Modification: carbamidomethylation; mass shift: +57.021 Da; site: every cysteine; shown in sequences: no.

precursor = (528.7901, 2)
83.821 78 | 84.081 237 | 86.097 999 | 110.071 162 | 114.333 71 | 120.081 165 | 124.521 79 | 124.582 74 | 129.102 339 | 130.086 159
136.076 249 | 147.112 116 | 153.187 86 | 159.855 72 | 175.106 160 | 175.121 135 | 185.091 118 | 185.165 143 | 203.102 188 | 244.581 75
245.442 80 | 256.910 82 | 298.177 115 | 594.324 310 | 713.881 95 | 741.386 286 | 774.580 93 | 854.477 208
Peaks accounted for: 147.112 is y1 +K, 594.324 is y6, 741.386 is y7 +F, 854.477 is y8 +L, 203.102 is b2 +TT, 129.102 is y1-H2O, 130.086 is y1-NH3, 185.091 is b2-H2O, 298.177 is b3-H2O, 175.106 is a2, 84.081 is imm K-NH3, 86.097 is imm L/I, 120.081 is imm F, 136.076 is imm Y
Likeliest peptide: TTLFYGGGIK (90%)
PTMs: none | Mass error: +0.5 ppm | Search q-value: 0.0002 | Protein match: Heptaprenylglyceryl phosphate synthase (pcrB, A0ABM5LTN7) | Species: Bacillus atrophaeus | Order not fixed by the main ion series: Y5-I9

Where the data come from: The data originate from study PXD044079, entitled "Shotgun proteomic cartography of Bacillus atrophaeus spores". Organism: Bacillus atrophaeus ATCC 9372. Experimental condition: strain: ATCC 9372; material: spores; extract: SDS-PAGE single band, trypsin digest. Cleaved with trypsin. The spectra were recorded on Q Exactive HF.